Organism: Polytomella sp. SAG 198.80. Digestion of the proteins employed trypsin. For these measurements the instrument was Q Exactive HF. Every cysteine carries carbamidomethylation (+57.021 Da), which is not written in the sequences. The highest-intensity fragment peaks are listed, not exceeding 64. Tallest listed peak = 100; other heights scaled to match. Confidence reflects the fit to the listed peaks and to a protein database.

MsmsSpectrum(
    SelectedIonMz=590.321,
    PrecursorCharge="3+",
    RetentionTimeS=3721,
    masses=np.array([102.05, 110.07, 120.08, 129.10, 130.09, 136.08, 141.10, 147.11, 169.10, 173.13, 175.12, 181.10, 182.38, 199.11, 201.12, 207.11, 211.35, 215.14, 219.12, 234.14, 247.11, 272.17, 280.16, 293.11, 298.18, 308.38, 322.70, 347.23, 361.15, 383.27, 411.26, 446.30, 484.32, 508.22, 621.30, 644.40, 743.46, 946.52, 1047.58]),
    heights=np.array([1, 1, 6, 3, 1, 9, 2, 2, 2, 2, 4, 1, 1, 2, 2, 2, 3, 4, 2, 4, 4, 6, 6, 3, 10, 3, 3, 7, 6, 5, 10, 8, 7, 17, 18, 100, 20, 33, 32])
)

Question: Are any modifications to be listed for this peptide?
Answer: Yes, list oxidation on M1.

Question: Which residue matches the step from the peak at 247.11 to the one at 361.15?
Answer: A gap of 114.04 fits asparagine (N), residue mass 114.04.

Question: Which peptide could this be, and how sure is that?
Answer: M[Oxidation]VNFLYEIVPTVLSK
Probability: 0.99

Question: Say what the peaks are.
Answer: {"y(1)": 147.11, "y(2)": 234.14, "y(3)": 347.23, "y(4)": 446.30, "y(6)": 644.40, "y(6)++": 322.70, "y(7)": 743.46, "b(2)": 247.11, "b(3)": 361.15, "b(4)": 508.22, "b(5)": 621.30, "y(1)-H2O": 129.10, "y(1)-NH3": 130.09, "y(4)-NH3++": 215.14, "a(2)": 219.12, "internal TV-CO": 173.13, "internal PT-H2O": 181.10, "internal PT": 199.11, "internal TV": 201.12, "internal VPT-H2O": 280.16, "internal YE": 293.11, "internal VPT": 298.18, "internal IVPT": 411.26, "Imm-E": 102.05, "Imm-F": 120.08, "Imm-Y": 136.08}

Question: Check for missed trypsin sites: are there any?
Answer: The peptide contains none.

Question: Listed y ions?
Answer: y1, y2, y3, y4, y6 and y7.

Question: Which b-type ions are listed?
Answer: b2, b3, b4 and b5.